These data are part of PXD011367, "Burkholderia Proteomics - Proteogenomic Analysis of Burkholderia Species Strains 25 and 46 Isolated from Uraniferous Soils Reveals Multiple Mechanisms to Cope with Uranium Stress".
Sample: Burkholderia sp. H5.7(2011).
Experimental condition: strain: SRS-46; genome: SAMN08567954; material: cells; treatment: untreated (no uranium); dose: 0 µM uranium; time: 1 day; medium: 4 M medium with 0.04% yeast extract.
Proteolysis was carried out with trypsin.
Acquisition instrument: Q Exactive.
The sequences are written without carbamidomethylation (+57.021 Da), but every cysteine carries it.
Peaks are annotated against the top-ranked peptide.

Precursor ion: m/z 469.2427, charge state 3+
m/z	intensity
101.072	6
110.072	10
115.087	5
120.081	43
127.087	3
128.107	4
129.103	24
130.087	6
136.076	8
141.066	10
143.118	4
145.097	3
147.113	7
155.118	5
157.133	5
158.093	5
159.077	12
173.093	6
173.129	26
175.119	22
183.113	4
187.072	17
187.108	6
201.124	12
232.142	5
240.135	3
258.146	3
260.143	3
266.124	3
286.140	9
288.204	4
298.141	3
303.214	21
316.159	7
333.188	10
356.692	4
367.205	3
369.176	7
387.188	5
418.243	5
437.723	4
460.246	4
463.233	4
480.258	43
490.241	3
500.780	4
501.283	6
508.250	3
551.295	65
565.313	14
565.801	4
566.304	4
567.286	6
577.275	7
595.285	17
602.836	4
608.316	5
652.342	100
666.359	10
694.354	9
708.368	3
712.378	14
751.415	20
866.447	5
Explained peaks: 120.081 immonium F, 136.076 immonium Y, 158.093 y1-NH3, 175.119 y1, 298.141 b5^2, 303.214 y2, 356.692 y5^2, 418.243 y3, 480.258 a4, 490.241 b4-H2O, 508.250 b4, 565.313 y4, 567.286 a5, 577.275 b5-H2O, 595.285 b5, 666.359 a6, 694.354 b6, 712.378 y5
Leading candidate: RYTSSVFFDKR (0.90)
Modifications: none; Backbone bonds with an ion: 7 of 10; Observed mass: 1404.706 Da; Order taken from the database: R1-S4